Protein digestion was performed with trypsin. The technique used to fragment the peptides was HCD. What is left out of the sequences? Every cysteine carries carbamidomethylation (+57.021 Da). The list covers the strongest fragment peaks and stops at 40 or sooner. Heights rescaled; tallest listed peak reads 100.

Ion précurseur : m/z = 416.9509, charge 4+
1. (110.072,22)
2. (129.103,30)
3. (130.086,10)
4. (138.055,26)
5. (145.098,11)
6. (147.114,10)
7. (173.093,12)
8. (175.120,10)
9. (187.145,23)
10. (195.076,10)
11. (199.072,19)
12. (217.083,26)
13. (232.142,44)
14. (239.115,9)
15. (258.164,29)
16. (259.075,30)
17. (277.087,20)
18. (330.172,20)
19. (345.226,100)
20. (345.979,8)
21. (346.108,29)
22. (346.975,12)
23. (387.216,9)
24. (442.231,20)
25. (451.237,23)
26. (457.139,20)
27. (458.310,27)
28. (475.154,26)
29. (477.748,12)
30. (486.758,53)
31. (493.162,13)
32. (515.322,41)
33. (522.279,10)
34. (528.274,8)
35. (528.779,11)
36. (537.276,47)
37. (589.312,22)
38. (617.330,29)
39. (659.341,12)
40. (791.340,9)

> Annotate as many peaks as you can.
y1 +K (147.114), y4 +HTH (522.279), y5 +H (659.341), y5++ (330.172), y7++ +EL (451.237), y8++ +A (486.758), y9++ +T (537.276), b2 +EM(ox) (277.087), b4 +SE (493.162), y1-H2O (129.103), y1-NH3 (130.086), y7-H2O++ (442.231), y8-H2O++ (477.748), y9-H2O++ (528.274), b2-H2O (259.075), b3-H2O (346.108), b4-H2O (475.154), int TA-CO (145.098), int TA (173.093), int SE-H2O (199.072), int SE (217.083), int HT (239.115), H immonium (110.072)

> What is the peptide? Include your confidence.
EM(ox)SEVTAELHHTHK (almost certain)

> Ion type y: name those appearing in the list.
y1, y4, y5, y7, y8 and y9.

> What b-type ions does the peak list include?
b2 and b4.

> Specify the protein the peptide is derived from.
Centrosomal protein of 72 kDa (CEP72, Q9P209), residues 498 to 511.